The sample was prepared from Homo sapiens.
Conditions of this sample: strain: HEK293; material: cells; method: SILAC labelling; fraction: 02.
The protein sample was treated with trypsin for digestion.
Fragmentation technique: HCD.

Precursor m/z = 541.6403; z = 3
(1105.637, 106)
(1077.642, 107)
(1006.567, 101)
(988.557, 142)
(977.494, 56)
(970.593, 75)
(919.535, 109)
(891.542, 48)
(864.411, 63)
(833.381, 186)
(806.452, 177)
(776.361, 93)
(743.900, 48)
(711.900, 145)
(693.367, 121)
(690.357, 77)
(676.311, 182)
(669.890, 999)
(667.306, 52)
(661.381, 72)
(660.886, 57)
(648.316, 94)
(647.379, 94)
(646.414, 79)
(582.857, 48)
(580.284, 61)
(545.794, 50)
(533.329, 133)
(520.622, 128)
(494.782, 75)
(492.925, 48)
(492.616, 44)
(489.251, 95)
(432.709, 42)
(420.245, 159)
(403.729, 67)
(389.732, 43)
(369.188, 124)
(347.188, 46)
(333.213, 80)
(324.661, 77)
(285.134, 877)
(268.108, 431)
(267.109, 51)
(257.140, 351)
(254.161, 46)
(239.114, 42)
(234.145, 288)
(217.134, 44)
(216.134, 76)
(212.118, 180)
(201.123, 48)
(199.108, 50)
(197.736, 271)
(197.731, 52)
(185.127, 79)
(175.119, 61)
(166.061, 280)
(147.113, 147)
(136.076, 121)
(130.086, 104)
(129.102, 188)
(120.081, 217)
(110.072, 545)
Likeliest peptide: FHPRDPNLLLSVSK - confident
PTMs: none | Chemical formula: C74H119N21O20 | Error: +3.1 ppm | Matched intensity: 57% | Order not fixed by the main ion series: P3-D5, P6-N7
Fragment annotation:
110.072,H immonium
120.081,F immonium
129.102,y1-H2O+
130.086,y1-NH3+
147.113,y1+
201.123,internal LS
216.134,y2-H2O+
234.145,y2+
254.161,internal PR
257.140,a2+
285.134,b2+
333.213,y3+
369.188,internal PRD
420.245,y4+
432.709,b7++
489.251,b8++
492.616,y13+++
533.329,y5+
545.794,b9++
580.284,internal PRDPN
646.414,y6+
660.886,y12-H2O++
661.381,y12-NH3++
669.890,y12++
693.367,internal PRDPNL
864.411,b7+
970.593,y9+
977.494,b8+